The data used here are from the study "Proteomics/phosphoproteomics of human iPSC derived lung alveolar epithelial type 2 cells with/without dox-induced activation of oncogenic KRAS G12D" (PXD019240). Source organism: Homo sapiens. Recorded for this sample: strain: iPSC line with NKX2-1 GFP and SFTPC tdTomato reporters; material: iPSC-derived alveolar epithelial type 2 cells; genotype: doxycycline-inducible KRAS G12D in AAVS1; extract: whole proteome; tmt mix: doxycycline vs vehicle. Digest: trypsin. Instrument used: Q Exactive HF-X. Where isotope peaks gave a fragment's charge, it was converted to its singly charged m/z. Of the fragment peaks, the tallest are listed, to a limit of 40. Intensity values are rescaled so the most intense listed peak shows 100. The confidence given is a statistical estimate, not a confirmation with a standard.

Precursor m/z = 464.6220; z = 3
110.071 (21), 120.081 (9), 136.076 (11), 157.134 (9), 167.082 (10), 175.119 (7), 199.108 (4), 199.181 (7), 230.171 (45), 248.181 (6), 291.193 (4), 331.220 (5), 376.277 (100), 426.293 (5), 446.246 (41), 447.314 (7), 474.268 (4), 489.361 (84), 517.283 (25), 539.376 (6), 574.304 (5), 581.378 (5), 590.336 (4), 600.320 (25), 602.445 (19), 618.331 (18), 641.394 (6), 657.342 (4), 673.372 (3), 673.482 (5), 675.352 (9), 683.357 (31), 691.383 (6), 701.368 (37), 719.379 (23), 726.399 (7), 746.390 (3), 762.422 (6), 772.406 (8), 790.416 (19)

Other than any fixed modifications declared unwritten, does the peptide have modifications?
The answer is yes: a TMT 6/10/11-plex tag on the N-terminus and a TMT 6/10/11-plex tag on K9.

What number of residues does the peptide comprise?
Residue count: 9.

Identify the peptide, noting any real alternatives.
(+229.16)-TDATTAIIK(+229.16), probability 99%

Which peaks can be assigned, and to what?
376.277 [y1]; 489.361 [y2]; 230.171 [intact tag]; 446.246 [b2]; 701.368 [b5-H2O]; 517.283 [b3]; 600.320 [b4-H2O]; 719.379 [b5]; 790.416 [b6]; 602.445 [y3]; 618.331 [b4]; 772.406 [b6-H2O]; 762.422 [a6]; 691.383 [a5]; 673.482 [y4]; 331.220 [b1]; 590.336 [a4]

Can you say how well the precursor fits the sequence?
With a calculated m/z of 464.6219, the error comes to +0.3 ppm.